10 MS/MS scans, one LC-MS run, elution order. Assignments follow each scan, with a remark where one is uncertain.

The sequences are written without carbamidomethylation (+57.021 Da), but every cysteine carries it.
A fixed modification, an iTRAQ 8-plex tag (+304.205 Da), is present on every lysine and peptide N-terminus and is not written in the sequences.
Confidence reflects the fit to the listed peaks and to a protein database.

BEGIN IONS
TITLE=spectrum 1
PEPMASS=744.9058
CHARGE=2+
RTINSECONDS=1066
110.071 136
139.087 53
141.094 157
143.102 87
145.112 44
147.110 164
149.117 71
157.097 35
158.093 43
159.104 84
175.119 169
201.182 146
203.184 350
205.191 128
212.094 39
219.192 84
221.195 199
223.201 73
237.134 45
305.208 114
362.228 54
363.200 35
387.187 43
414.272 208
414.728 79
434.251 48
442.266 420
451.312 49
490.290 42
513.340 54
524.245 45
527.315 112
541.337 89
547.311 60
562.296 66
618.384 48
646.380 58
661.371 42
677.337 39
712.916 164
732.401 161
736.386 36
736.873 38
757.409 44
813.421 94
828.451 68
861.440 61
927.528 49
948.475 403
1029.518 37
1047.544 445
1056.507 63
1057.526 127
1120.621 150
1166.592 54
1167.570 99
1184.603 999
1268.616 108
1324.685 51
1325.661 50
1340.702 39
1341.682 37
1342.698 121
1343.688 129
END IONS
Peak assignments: 712.916 (parent-CH4SO^2+) | 547.311 (b4) | 646.380 (b5) | 362.228 (b1) | 451.312 (y1) | 618.384 (a5) | 490.290 (b3)
Proposed peptide: GGAGVGSM(+15.99)TK
Certainty: 90%
Modifications: oxidation on M8
Explained intensity: 6%

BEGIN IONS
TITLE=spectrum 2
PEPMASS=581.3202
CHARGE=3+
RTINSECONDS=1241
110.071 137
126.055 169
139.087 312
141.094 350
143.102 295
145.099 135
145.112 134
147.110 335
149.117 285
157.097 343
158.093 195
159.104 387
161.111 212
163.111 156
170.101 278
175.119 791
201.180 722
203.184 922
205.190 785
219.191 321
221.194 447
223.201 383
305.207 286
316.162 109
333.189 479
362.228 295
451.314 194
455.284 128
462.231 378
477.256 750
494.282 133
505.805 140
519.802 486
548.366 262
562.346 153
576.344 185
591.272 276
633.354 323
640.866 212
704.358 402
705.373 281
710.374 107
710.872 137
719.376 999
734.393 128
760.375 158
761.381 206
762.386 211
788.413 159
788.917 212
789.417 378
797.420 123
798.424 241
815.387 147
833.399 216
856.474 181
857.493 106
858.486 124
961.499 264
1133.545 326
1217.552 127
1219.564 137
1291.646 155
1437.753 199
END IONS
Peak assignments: 175.119 (y1) | 477.256 (b2) | 519.802 (b4^2+) | 333.189 (y3) | 704.358 (y6) | 462.231 (y4) | 633.354 (y8^2+) | 362.228 (b1) | 591.272 (y5) | 833.399 (y7) | 640.866 (b6^2+) | 158.093 (y1-NH3) | 576.344 (b5^2+) | 815.387 (y7-H2O) | 455.284 (b3^2+) | 316.162 (y3-NH3)
Proposed peptide: GDKEIEESAR
Certainty: 99%
Modifications: only the fixed ones
Explained intensity: 29%

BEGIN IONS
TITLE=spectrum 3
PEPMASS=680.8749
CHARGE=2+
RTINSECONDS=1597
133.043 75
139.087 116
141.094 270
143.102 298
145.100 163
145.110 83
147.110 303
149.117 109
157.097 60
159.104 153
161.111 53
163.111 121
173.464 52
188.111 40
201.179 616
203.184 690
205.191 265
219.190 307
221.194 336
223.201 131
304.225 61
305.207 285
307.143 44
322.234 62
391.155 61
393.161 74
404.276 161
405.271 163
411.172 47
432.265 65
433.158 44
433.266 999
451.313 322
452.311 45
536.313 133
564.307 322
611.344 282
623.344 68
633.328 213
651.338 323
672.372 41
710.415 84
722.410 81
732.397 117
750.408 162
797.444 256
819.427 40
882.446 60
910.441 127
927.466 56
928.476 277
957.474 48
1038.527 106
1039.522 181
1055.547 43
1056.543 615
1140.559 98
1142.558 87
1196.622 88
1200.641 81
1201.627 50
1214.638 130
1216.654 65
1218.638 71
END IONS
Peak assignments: 451.313 (y1) | 564.307 (b2) | 305.207 (cleaved tag) | 797.444 (y5) | 404.276 (b1) | 536.313 (a2) | 910.441 (b6) | 133.043 (imm C(cam)) | 882.446 (a6) | 957.474 (y6) | 672.372 (parent-NH3^2+)
Proposed peptide: VCASGMK
Certainty: 65%
Lower-ranked matches: VCSAGMK (20%)
The peaks leave doubt about the order of one residue pair.

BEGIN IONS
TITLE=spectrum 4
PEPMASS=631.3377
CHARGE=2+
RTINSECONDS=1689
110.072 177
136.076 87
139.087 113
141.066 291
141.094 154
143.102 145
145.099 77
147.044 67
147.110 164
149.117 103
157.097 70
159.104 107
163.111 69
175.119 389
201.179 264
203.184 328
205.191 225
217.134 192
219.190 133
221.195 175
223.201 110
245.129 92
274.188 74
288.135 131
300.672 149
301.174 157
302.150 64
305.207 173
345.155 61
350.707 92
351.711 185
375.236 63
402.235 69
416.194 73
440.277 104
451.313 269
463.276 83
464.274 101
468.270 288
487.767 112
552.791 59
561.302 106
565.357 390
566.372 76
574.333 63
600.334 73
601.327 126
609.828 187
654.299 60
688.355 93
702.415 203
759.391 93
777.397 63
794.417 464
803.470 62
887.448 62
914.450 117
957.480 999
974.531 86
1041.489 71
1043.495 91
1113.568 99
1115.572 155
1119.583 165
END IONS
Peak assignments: 794.417 (y7) | 175.119 (y1) | 468.270 (b1) | 440.277 (a1) | 759.391 (b4) | 688.355 (b3) | 136.076 (imm Y) | 274.188 (y2) | 375.236 (y3) | 777.397 (y7-NH3) | 574.333 (y5) | 887.448 (b5)
Proposed peptide: YYGAQTVR
Certainty: 98%
Modifications: only the fixed ones
Explained intensity: 19%

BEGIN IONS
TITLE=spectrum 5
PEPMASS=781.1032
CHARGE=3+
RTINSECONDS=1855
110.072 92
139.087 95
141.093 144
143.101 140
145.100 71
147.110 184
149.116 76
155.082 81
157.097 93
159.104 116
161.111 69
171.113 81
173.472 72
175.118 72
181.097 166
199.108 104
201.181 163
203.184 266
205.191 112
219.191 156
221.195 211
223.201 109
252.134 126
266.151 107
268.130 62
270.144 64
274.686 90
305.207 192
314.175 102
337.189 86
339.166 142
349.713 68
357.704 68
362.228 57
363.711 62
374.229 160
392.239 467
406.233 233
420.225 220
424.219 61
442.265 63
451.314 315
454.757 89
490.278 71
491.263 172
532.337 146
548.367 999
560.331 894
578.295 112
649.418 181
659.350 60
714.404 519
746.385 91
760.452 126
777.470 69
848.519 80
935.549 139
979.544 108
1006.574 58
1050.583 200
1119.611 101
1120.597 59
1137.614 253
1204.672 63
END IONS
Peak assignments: 548.367 (y2) | 560.331 (b3) | 714.404 (b5) | 392.239 (b1) | 451.314 (y1) | 1137.614 (b10) | 1050.583 (b9) | 305.207 (cleaved tag) | 649.418 (y3) | 181.097 (internal PT-H2O) | 532.337 (a3) | 935.549 (y6) | 760.452 (y4-NH3) | 252.134 (internal PGP) | 979.544 (b8) | 199.108 (internal PT) | 1119.611 (b10-H2O) | 274.686 (y2^2+) | 155.082 (internal PG) | 171.113 (internal PT-CO) | 777.470 (y4) | 270.144 (internal PTA) | 1204.672 (y9) | 424.219 (internal PPAAS) | 1006.574 (y7)
Proposed peptide: SPAPGPPAASPTASAQTPK
Certainty: 99%
Modifications: only the fixed ones
Explained intensity: 56%

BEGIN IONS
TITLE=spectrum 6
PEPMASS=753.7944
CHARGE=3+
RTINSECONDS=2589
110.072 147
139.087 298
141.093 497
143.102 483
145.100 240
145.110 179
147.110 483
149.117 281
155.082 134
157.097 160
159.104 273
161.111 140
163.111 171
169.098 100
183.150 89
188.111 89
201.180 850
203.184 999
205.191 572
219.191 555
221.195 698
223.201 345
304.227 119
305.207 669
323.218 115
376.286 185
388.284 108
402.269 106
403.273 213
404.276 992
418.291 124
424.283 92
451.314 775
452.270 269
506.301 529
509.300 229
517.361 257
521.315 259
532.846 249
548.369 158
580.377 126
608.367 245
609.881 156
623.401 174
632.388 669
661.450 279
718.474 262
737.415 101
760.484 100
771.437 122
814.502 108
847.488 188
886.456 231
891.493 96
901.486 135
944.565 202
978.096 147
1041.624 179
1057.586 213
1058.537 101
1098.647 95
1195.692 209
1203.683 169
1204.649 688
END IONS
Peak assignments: 404.276 (b1) | 451.314 (y1) | 632.388 (b3) | 661.450 (y3) | 718.474 (y4) | 521.315 (y7^2+) | 517.361 (b2) | 532.846 (b4^2+) | 1195.692 (y9) | 944.565 (y6) | 376.286 (a1) | 1041.624 (y7) | 609.881 (b6^2+) | 814.502 (y10^2+) | 1098.647 (y8)
Proposed peptide: VLDKPGPPEGPLK
Certainty: 99%
Modifications: only the fixed ones
Explained intensity: 27%

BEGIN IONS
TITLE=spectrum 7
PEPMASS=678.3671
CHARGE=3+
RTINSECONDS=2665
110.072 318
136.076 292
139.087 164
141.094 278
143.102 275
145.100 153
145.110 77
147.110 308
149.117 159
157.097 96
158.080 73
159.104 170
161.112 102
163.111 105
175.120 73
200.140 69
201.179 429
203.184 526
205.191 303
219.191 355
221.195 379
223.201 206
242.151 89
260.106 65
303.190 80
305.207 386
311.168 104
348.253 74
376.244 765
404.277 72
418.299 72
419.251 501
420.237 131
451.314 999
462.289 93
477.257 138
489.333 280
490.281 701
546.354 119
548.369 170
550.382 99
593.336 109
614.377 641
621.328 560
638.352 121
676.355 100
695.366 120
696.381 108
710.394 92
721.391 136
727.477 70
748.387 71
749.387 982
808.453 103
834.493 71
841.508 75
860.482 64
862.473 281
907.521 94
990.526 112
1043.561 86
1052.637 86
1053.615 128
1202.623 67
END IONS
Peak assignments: 451.314 (y1) | 749.387 (b4) | 490.281 (b2) | 614.377 (y2) | 621.328 (b3) | 419.251 (b1) | 136.076 (imm Y) | 862.473 (b5) | 721.391 (a4) | 990.526 (b6) | 593.336 (a3) | 462.289 (a2) | 1043.561 (y6) | 841.508 (y4)
Proposed peptide: NAMQIQSDNLYK
Certainty: 99%
Modifications: only the fixed ones
Explained intensity: 39%

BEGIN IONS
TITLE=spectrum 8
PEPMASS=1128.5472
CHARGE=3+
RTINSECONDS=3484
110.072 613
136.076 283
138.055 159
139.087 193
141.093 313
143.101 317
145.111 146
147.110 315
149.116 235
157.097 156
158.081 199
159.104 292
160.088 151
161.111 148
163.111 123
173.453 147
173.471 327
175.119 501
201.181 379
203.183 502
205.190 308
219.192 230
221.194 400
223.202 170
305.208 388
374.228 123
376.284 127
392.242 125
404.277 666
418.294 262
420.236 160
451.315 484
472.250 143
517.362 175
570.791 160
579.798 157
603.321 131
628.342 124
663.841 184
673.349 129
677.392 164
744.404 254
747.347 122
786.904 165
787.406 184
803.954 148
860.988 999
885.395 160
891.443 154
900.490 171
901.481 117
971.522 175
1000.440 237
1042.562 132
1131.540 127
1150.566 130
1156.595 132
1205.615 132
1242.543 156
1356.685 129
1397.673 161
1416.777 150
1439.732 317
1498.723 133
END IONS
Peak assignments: 404.277 (b1) | 110.072 (imm H) | 175.119 (y1) | 136.076 (imm Y) | 744.404 (y8) | 971.522 (y11) | 900.490 (y10) | 1397.673 (b24^2+) | 891.443 (b13^2+) | 1156.595 (y13) | 1205.615 (b9) | 1042.562 (y12) | 1356.685 (y15) | 376.284 (a1)
Proposed peptide: VTGLTEGNEYEFHVM(+15.99)AENAAGVGPASGISR
Certainty: 90%
Modifications: oxidation on M15
Explained intensity: 24%

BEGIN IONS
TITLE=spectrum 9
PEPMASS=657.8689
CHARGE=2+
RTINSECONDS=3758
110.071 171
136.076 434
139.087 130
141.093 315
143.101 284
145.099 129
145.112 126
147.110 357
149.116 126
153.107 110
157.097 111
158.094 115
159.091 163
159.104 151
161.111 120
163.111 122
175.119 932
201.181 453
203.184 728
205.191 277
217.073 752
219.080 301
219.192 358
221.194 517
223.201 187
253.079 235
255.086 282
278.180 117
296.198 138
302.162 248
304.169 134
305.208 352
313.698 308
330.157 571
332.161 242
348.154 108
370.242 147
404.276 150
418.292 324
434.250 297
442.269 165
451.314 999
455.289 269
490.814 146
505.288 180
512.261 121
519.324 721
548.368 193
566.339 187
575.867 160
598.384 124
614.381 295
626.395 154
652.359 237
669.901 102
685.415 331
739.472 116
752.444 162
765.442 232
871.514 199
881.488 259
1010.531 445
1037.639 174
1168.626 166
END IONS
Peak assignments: 175.119 (y1) | 434.250 (b1) | 881.488 (y7) | 652.359 (b3) | 765.442 (b4) | 505.288 (b2) | 158.094 (y1-NH3)
Proposed peptide: EAFLLFDR
Certainty: 90%
Modifications: only the fixed ones
Explained intensity: 13%

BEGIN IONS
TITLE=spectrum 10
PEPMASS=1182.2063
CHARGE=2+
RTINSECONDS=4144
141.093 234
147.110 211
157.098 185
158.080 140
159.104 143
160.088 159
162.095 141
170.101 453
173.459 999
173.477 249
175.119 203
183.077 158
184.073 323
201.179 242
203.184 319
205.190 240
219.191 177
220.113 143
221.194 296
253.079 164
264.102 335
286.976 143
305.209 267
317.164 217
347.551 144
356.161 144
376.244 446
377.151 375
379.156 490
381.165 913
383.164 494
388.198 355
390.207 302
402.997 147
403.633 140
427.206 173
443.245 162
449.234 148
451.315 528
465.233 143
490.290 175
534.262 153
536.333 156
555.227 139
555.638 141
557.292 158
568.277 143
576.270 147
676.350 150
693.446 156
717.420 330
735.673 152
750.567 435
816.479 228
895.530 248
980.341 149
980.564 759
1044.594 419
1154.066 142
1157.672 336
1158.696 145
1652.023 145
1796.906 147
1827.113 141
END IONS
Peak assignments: 980.564 (y6) | 451.315 (y1) | 376.244 (b1) | 1044.594 (b7) | 1157.672 (b8) | 717.420 (b4) | 305.209 (cleaved tag) | 816.479 (b5) | 490.290 (b2)
Proposed peptide: ANINVLDLIIPPSFTK
Certainty: 99%
Modifications: only the fixed ones
Explained intensity: 21%

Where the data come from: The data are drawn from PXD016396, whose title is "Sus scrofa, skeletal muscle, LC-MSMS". The sample derives from Sus scrofa domesticus. Experimental condition: run type: fraction series; strain: Duroc x Landrace x Large White crossbred; material: longissimus dorsi skeletal muscle; multiplexed diets: control (1.31% lysine), lysine deficiency (0.83% lysine), lysine rescue, pooled reference; fraction: 14. Protease for the digest: trypsin. Instrument and fragmentation method: Orbitrap Fusion, HCD.